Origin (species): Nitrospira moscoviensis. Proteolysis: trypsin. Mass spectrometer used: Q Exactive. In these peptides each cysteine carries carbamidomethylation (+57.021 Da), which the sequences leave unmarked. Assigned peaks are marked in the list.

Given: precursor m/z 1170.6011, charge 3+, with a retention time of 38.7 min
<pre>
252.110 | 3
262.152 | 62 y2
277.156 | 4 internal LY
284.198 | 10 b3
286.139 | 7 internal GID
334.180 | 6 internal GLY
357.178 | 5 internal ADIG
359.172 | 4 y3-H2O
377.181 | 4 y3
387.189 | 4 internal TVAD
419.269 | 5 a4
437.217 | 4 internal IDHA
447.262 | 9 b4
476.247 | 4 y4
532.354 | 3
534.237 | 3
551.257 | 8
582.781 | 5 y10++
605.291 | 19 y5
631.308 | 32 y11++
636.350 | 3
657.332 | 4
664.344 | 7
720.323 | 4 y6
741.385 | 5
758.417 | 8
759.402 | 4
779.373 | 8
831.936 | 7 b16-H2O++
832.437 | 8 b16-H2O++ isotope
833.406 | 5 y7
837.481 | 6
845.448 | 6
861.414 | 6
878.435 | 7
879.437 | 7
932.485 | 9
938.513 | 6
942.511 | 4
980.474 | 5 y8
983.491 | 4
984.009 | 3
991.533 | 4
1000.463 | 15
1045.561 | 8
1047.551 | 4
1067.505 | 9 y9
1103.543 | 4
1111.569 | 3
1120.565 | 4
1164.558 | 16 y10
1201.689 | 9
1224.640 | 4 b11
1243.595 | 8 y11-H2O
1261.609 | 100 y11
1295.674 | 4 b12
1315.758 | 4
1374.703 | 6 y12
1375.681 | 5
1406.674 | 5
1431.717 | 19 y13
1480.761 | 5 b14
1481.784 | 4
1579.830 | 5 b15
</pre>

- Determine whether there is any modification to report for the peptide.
  Negative.

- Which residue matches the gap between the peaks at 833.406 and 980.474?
  Peak-to-peak difference 147.068; matches phenylalanine (F), residue mass 147.068.

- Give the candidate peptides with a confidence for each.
  * LGLYLNQGIDHAGQVTVADIGIPPSFIDEVDSR - 0.99

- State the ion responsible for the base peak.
  Peak m/z 1261.609 -> y11: the last 11 residues (PPSFIDEVDSR), charge 1+.